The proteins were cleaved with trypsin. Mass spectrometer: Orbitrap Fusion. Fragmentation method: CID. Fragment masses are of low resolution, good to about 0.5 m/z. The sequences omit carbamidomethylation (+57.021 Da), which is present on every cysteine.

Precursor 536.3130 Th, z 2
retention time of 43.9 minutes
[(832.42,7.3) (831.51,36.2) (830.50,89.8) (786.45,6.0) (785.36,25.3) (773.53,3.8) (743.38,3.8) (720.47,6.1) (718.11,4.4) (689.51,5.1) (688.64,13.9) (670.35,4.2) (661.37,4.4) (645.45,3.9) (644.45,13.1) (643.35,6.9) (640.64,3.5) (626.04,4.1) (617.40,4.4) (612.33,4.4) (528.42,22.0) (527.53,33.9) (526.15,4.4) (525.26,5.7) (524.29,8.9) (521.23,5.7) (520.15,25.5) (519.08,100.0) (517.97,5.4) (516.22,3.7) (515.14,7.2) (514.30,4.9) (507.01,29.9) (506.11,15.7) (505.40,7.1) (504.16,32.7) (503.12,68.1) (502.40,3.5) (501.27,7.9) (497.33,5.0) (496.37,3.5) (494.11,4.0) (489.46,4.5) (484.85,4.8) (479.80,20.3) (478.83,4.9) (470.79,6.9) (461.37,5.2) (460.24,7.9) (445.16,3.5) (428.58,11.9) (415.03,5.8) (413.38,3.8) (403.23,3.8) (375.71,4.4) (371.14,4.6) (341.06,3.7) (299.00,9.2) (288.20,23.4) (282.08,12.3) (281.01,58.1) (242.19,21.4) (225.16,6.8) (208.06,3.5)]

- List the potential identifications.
  LQGEIAALEK (prob. 99%)

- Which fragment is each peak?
  y8 (830.50); y8 13C (831.51); precursor-H2O++ (527.53); b2 (242.19); y9++ (479.80); y6 (644.45); b5-NH3 (524.29); y4 (460.24); b2-NH3 (225.16); y5-NH3 (514.30); b6 (612.33); y6 13C (645.45); y7 (773.53)

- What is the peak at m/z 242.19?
  Identity of m/z 242.19: b2 - the first 2 residues (LQ), charge 1+.